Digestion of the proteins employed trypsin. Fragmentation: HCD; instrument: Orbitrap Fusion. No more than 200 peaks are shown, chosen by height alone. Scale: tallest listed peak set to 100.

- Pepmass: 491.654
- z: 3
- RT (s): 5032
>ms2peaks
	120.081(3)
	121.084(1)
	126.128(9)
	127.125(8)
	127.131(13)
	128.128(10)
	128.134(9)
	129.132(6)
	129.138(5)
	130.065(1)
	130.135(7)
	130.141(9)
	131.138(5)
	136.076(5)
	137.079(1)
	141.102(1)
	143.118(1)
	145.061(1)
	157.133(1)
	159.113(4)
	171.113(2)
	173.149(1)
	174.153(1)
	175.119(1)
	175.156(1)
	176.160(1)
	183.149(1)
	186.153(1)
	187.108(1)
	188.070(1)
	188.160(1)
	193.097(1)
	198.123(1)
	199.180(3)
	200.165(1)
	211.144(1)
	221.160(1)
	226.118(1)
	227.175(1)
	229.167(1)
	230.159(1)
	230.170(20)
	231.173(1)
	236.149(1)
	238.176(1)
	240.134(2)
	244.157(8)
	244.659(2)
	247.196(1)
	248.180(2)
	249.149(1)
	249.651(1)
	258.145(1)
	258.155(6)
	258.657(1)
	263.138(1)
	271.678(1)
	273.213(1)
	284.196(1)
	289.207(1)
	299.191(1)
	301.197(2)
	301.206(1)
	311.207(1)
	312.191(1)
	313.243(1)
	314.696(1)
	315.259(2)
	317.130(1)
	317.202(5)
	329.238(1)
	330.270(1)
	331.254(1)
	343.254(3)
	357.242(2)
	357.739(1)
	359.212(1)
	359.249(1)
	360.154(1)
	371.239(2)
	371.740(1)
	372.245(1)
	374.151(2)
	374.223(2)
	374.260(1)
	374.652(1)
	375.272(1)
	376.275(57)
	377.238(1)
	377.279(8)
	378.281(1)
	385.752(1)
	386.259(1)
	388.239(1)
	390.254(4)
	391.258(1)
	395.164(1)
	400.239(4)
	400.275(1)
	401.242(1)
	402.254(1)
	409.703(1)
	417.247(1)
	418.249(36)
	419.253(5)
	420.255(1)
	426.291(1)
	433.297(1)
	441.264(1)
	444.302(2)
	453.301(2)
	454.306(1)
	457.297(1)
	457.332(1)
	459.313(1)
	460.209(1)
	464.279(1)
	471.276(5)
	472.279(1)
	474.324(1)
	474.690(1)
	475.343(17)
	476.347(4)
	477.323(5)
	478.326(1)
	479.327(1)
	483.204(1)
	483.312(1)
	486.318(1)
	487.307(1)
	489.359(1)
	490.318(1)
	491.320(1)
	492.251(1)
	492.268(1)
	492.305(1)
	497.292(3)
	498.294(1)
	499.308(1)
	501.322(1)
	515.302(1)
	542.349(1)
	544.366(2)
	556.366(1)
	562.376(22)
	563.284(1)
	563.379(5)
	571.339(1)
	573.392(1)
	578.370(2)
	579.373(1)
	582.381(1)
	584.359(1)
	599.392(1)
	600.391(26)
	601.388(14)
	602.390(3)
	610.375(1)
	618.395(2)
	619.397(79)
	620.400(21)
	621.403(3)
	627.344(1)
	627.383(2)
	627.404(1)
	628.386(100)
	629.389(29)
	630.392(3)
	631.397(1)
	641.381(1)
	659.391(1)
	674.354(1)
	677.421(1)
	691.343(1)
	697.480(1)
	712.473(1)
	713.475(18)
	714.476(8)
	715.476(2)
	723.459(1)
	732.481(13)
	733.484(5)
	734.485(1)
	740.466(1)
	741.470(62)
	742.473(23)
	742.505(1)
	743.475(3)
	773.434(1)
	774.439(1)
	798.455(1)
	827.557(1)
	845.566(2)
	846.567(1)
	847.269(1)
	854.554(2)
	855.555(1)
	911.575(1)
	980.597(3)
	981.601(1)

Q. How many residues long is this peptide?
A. 10 residues long.

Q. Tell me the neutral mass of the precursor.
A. Take the m/z, subtract 1.00728, multiply what remains by 3, and you get 1471.940 Da.

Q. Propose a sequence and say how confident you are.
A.
1. (tmt)-STPLLIGSVK(tmt)	99%

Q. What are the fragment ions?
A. 126.128 [tag reporter], 127.125 [tag reporter], 127.131 [tag reporter], 128.128 [tag reporter], 128.134 [tag reporter], 129.132 [tag reporter], 129.138 [tag reporter], 130.135 [tag reporter], 130.141 [tag reporter], 131.138 [tag reporter], 143.118 [int IG-CO], 145.061 [int GS], 159.113 [int SV-CO], 171.113 [int IG], 183.149 [int PL-CO], 187.108 [int SV], 199.180 [int LL-CO], 211.144 [int PL], 227.175 [int LL], 230.170 [intact tag], 231.173 [intact tag M+1], 238.176 [y2++], 240.134 [int IGS-H2O], 258.145 [int IGS], 284.196 [int LIG], 289.207 [a1], 301.197 [y4-H2O++], 312.191 [int TPL], 317.202 [b1], 357.739 [y5-H2O++], 359.249 [y1-NH3], 376.275 [y1], 377.279 [y1 M+1], 378.281 [y1 M+2], 390.254 [a2], 391.258 [a2 M+1], 400.239 [b2-H2O], 401.242 [b2-H2O M+1], 418.249 [b2], 419.253 [b2 M+1], 420.255 [b2 M+2], 457.332 [y2-H2O], 475.343 [y2], 476.347 [y2 M+1], 487.307 [a3], 497.292 [b3-H2O], 498.294 [b3-H2O M+1], 515.302 [b3], 544.366 [y3-H2O], 562.376 [y3], 563.379 [y3 M+1], 600.391 [a4], 601.388 [y4-H2O], 602.390 [y4-H2O M+1], 610.375 [b4-H2O], 619.397 [y4], 620.400 [y4 M+1], 621.403 [y4 M+2], 628.386 [b4], 629.389 [b4 M+1], 630.392 [b4 M+2], 631.397 [b4 M+3], 713.475 [a5], 714.476 [a5 M+1], 715.476 [a5 M+2], 723.459 [b5-H2O], 732.481 [y5], 733.484 [y5 M+1], 734.485 [y5 M+2], 741.470 [b5], 742.473 [b5 M+1], 743.475 [b5 M+2], 827.557 [y6-H2O], 845.566 [y6], 846.567 [y6 M+1], 854.554 [b6], 855.555 [b6 M+1], 911.575 [b7], 980.597 [b8-H2O], 981.601 [b8-H2O M+1]

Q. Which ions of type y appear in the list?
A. y1, y2, y3, y4, y5 and y6.

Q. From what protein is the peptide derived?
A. Fatty acid synthase (FASN2, M9PB21), residues 336 to 345.

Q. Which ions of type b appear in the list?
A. b1, b2, b3, b4, b5, b6 and b7.